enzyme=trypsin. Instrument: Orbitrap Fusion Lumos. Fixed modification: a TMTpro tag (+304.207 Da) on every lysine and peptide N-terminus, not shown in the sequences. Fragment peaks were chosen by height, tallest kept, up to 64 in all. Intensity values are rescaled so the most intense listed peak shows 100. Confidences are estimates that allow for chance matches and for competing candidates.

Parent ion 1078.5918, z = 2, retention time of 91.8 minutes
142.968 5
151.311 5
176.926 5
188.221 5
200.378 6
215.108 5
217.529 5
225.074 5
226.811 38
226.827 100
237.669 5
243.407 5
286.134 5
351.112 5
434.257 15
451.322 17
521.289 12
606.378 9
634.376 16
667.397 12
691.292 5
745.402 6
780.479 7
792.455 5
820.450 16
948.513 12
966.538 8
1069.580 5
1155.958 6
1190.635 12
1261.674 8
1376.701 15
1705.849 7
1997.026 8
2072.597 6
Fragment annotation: y(1) +K = 451.322 | y(3) +TD = 667.397 | y(4) +I = 780.479 | y(6) +AD = 966.538 | b(1) +E = 434.257 | b(2) +S = 521.289 | b(3) +L = 634.376 | b(4) +W = 820.450 | b(5) +Q = 948.513 | b(7) +EL = 1190.635 | b(8) +A = 1261.674 | b(9) +D = 1376.701 | b(12) +ITD = 1705.849 | a(3) = 606.378 | a(4) = 792.455 | p-H2O 2+ = 1069.580
Leading candidate: ESLWQELADITDK (99%)
Modifications: only the fixed ones; Mass error: +1.5 ppm; Share of listed intensity explained: 43%; Bonds covered: 10 of 12; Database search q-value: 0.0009; Residues whose order the peaks leave open: E6-L7, T11-D12